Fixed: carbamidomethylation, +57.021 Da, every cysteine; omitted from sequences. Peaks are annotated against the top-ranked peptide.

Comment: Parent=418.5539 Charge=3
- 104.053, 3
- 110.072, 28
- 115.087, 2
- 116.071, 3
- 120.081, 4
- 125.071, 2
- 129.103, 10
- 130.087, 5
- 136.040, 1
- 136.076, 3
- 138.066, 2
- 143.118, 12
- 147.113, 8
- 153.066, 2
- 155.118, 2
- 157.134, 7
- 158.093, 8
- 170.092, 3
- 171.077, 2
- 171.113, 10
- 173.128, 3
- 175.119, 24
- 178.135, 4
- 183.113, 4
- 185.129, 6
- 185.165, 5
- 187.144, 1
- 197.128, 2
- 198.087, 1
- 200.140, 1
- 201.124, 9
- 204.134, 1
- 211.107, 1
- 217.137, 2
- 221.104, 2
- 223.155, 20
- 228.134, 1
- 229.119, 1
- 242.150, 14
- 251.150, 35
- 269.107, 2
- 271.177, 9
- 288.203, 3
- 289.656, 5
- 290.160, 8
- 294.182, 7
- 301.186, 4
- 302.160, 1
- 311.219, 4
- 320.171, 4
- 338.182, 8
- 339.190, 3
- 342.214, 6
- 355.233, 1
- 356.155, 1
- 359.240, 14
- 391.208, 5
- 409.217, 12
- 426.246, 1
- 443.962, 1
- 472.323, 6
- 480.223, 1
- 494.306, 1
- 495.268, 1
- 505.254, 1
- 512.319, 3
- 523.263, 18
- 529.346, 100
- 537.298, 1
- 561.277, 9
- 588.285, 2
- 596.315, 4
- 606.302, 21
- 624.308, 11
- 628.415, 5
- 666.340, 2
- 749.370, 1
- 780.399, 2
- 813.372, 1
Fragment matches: y(1) +K = 147.11, y(2) +F = 294.18, y(4) +KD = 537.30, y(5) +E = 666.34, y(6) +M[+15.9949] = 813.37, y(1)-H2O = 129.10, y(1)-NH3 = 130.09, a(2) = 185.17, Imm-M = 104.05, Imm-F = 120.08
Ranked matches:
- VLDLM[+15.9949]EKDFK (prob. 90%)
Calculated monoisotopic mass: 1252.6373 Da
Intensity explained: 9%
Backbone bonds with an ion: 5 of 9
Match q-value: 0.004
Source protein: Phosphopentomutase (deoB, A0AAE6M909)
Location: 262-271
Measured neutral mass: 1252.640 Da
Order not fixed by the main ion series: V1-L4, K7-D8
Likely co-fragmented peptide: HLSANTVGIALR, charge 3, m/z 417.91; its peaks: y(1) = 175.12, b(2) = 251.15, b(3) = 338.18, b(4) = 409.22, y(4) = 472.32, b(6) = 624.31

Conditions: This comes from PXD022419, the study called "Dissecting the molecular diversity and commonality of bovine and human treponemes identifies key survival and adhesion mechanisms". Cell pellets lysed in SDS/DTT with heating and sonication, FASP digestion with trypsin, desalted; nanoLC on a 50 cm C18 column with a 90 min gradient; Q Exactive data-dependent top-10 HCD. Conditions of this sample: material: cell pellet. Enzyme used for proteolysis: trypsin. Spectra from Q Exactive.